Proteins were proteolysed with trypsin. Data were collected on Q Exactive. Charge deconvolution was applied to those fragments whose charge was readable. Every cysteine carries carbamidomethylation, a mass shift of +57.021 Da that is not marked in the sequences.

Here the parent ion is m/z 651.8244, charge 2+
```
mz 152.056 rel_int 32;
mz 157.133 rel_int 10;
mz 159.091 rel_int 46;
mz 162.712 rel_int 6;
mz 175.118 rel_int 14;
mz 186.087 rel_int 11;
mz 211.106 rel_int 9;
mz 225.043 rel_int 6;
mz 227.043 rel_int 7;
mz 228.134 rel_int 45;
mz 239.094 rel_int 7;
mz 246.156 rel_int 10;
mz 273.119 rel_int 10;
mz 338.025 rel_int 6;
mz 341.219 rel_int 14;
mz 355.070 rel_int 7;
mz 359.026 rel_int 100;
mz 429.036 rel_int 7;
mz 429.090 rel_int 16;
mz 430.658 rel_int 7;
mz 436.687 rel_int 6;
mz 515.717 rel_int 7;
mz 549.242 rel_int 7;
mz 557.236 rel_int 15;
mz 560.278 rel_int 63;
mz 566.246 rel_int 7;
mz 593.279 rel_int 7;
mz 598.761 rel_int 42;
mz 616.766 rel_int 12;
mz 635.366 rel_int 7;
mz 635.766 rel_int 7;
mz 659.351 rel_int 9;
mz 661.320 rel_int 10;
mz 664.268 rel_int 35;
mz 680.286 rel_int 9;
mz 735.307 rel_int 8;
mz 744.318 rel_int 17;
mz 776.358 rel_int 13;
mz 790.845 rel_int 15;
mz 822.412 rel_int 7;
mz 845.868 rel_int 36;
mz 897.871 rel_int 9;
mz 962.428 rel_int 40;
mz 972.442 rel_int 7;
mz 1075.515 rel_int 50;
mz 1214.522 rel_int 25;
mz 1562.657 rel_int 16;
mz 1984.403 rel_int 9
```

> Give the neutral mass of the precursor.
The expression (m/z − 1.00728) × 2 evaluates to 1301.634 Da.

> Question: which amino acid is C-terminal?
Arginine, R.

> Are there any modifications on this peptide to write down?
No modifications to list.

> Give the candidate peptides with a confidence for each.
VQLWDTAGQER
Conf.: 99%

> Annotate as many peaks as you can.
y5 (560.28), y9 (1075.52), imm. W (159.09), b2 (228.13), y8 (962.43), y1 (175.12), b3 (341.22), y7 (776.36), y6 (661.32), b2-NH3 (211.11), y10-H2O(2+) (593.28)

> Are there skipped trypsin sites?
None present.

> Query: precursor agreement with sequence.
Using the theoretical m/z of 651.8255, one obtains an error of -1.7 ppm.

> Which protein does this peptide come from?
Ras-related protein Rab-33 (rab-33, Q20365), residues 151 to 161.

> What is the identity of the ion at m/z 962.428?
What appears at m/z 962.428 is y8, namely the last 8 residues (WDTAGQER), charge 1+.